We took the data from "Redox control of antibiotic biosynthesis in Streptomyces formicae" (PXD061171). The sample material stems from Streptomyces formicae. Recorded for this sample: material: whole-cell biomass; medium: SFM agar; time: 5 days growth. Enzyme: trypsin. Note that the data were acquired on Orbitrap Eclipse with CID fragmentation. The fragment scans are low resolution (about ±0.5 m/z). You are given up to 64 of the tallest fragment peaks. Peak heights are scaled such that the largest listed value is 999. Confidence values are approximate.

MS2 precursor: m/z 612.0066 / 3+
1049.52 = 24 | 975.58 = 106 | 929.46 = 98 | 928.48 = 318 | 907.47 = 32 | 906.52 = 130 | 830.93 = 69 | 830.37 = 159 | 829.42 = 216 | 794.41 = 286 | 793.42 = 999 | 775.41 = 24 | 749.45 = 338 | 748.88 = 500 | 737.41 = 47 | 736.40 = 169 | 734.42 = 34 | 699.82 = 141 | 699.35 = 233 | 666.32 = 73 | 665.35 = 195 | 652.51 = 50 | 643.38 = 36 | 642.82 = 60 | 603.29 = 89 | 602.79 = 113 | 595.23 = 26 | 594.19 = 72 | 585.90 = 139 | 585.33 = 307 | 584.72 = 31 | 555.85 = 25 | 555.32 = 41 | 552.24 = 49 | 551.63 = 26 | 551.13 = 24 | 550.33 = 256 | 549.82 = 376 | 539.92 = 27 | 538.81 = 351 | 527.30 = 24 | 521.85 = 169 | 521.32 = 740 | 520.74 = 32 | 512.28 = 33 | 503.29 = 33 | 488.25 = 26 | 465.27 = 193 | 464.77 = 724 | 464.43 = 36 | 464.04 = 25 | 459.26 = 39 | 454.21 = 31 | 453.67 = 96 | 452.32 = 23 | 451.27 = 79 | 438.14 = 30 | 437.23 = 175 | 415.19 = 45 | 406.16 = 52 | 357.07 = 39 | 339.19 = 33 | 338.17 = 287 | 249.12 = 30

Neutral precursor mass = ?
Taking the proton mass 1.00728 off the m/z and then multiplying by 3 gives 1832.998 Da.

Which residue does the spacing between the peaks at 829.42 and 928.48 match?
The difference is 99.06, which corresponds to valine (V), residue mass 99.07.

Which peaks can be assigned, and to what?
338.17 (y2), 437.23 (y3), 550.33 (y4), 665.35 (y5), 736.40 (y6), 793.42 (y7), 906.52 (y8), 453.67 (y8++), 503.29 (y9++), 829.42 (b4), 928.48 (b5), 464.77 (b5++), 521.32 (b6++), 549.82 (b7++), 585.33 (b8++), 642.82 (b9++), 699.35 (b10++), 748.88 (b11++), 775.41 (y7-H2O), 512.28 (b6-H2O++), 438.14 (y3 13C), 551.13 (y4 13C), 666.32 (y5 13C), 737.41 (y6 13C), 794.41 (y7 13C), 907.47 (y8 13C), 929.46 (b5 13C)

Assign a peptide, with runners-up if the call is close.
{"(tmtpro)-FFTEVLGADLVYR": "confident, 99%"}

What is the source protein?
Conserved hypothetical secreted protein (KY5_0705, A0A291Q2H1), residues 40 to 52.

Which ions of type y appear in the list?
y2, y3, y4, y5, y6, y7, y8 and y9.

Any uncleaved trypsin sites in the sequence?
None present.

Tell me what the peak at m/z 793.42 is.
At m/z 793.42 the ion is y7, which denotes the last 7 residues (GADLVYR), charge 1+.